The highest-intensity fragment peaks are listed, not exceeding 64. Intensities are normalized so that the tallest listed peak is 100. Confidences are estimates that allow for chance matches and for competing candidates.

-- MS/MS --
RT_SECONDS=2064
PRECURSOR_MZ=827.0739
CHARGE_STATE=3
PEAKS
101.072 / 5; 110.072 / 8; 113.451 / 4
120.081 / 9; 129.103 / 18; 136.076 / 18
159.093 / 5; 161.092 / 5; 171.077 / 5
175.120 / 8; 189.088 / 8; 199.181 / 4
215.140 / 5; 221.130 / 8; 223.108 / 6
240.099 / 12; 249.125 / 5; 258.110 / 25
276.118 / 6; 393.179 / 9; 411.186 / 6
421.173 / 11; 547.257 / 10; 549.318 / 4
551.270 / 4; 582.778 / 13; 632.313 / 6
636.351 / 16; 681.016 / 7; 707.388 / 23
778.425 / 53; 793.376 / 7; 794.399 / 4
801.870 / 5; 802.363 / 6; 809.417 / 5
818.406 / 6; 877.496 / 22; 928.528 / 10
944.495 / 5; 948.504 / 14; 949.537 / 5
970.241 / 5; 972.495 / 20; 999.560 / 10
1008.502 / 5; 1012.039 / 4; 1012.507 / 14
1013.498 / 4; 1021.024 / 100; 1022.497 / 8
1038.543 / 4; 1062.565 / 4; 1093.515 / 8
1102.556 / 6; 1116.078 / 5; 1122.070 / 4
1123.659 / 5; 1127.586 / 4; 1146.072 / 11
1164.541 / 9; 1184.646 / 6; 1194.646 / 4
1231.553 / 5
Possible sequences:
* STSYPPSRPEEWNAVAASFVGAR - 99%
Share of listed intensity explained: 57%; Protein: Leucine-binding protein domain-containing protein (DVU_0810, Q72DW9); Protein positions: 471-493; Taxon: Nitratidesulfovibrio vulgaris; Precursor neutral mass: 2478.200 Da; Residues whose order the peaks leave open: S1-T2, P6-A14, F19-A22
Fragment matches: y1 (175.12) | y5 (549.32) | y6 (636.35) | y7 (707.39) | y8 (778.43) | y9 (877.50) | y18^2+ (972.50) | y19^2+ (1021.02) | y20^2+ (1102.56) | y21^2+ (1146.07) | b2 (189.09) | b3 (276.12) | b14^2+ (801.87) | y19-NH3^2+ (1012.51) | b2-H2O (171.08) | b3-H2O (258.11) | b4-H2O (421.17) | a2 (161.09) | imm(F) (120.08) | imm(Y) (136.08) | imm(W) (159.09)

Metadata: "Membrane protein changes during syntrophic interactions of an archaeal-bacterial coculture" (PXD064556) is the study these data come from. Organisms in this study: Nitratidesulfovibrio vulgaris str. Hildenborough and Methanococcus maripaludis S2. Conditions of this sample: material: whole cells; medium: CCMA medium, anaerobic, 37 °C; time: stationary phase. The peptides come from proteins digested with trypsin. Fragmentation: HCD; instrument: Orbitrap Exploris 480.